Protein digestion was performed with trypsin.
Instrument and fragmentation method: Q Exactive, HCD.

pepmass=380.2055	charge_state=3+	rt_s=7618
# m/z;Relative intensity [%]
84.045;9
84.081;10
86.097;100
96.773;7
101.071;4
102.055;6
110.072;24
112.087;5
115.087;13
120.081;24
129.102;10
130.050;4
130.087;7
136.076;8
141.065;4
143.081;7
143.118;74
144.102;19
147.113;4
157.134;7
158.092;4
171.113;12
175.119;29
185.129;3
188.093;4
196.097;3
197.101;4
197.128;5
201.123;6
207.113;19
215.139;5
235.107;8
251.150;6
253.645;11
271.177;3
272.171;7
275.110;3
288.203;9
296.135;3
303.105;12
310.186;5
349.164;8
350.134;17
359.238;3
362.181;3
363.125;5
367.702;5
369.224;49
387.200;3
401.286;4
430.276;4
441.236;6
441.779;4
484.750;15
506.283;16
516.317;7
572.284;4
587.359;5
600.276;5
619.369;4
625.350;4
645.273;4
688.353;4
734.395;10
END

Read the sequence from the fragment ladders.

Neutral mass 1137.595 Da (precursor m/z 380.2055, 3+).

y series, C-terminal end first, starting from the mass of water plus a proton (19.018):
y1 175.119: +156.101 = R
y2 272.171: +97.052 = P
y3 369.224: +97.053 = P
y4 506.283: +137.059 = H
y5 619.369: +113.086 = L/I
y6 734.395: +115.026 = D
Delta (MH+ - last y): 404.21 = a stretch of undetermined residues

From these steps alone: [404.21 Da]DLHPPR. L = Leu or Ile.

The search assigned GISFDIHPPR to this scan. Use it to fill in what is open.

Gap 404.21 -> GISF (404.206)
The peptide's calculated mass is 1137.593 Da.

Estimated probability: 99%
Assignments: {"86.10": "immonium L/I", "110.07": "immonium H", "112.09": "immonium R-NH3", "120.08": "immonium F", "143.12": "a2", "158.09": "y1-NH3", "171.11": "b2", "175.12": "y1", "201.12": "internal IS", "207.11": "internal SF-CO", "235.11": "internal SF", "251.15": "internal IH", "253.65": "y4^2", "272.17": "y2", "310.19": "y5^2", "350.13": "internal SFD", "367.70": "y6^2", "369.22": "y3", "387.20": "b4-H2O", "441.24": "y7^2", "484.75": "y8^2", "506.28": "y4", "619.37": "y5", "734.40": "y6"}